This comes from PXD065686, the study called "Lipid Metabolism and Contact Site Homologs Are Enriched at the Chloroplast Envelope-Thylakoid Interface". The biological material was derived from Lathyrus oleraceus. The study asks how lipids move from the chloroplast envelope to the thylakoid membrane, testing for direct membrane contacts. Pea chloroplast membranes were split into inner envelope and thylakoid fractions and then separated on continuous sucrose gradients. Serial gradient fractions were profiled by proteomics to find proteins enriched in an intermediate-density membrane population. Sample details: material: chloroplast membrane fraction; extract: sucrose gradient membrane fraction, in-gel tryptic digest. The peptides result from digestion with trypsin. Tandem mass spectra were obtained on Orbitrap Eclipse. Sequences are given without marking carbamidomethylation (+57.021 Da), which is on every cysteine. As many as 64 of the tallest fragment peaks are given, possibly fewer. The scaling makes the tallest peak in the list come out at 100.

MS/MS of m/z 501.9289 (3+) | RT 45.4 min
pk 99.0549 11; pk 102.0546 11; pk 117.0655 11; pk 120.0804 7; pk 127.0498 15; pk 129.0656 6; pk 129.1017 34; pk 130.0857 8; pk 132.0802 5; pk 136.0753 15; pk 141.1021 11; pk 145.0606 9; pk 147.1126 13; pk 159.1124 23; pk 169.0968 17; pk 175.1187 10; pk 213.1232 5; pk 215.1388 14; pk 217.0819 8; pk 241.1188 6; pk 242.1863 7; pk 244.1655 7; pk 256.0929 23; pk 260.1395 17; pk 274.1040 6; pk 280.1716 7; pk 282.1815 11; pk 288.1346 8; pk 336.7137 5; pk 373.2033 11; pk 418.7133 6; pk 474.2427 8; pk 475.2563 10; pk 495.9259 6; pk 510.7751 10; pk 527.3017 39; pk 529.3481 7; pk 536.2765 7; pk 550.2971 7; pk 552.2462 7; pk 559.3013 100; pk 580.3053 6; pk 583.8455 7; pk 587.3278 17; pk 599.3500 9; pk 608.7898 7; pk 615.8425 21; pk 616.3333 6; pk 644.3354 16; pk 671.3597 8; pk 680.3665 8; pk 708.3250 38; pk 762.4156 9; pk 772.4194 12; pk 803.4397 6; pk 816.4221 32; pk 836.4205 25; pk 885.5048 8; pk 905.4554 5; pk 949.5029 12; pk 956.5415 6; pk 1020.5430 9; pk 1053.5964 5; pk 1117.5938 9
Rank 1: GSELPALKGDEM(ox)LK
Certainty: secure, 99%
Mods: oxidation on M12
Precursor error: -0.1 ppm
Explained intensity: 65%
Organism: Pisum sativum
Stretches of unproven order: G1-S2, G9-D10, E11-L13
What each peak is: immonium E (102.05) | a2 (117.07) | b2-H2O (127.05) | y1-H2O (129.10) | y1-NH3 (130.09) | internal PA-CO (141.10) | b2 (145.06) | y1 (147.11) | internal PA (169.10) | internal SE (217.08) | y2-H2O (242.19) | b3-H2O (256.09) | b3 (274.10) | internal LPA (282.18) | y7++ (418.71) | y8++ (475.26) | parent-H2O+++ (495.93) | y9++ (510.78) | y10-CH4SO++ (527.30) | y4 (536.28) | y10-H2O++ (550.30) | y10++ (559.30) | y11-CH4SO++ (583.85) | y11++ (615.84) | y12-H2O++ (671.36) | y12++ (680.37) | y6 (708.33) | y7-CH4SO (772.42) | y7 (836.42) | y8-CH4SO (885.50) | y8 (949.50) | y9-CH4SO (956.54) | y9 (1020.54) | y10-CH4SO (1053.60) | y10 (1117.59)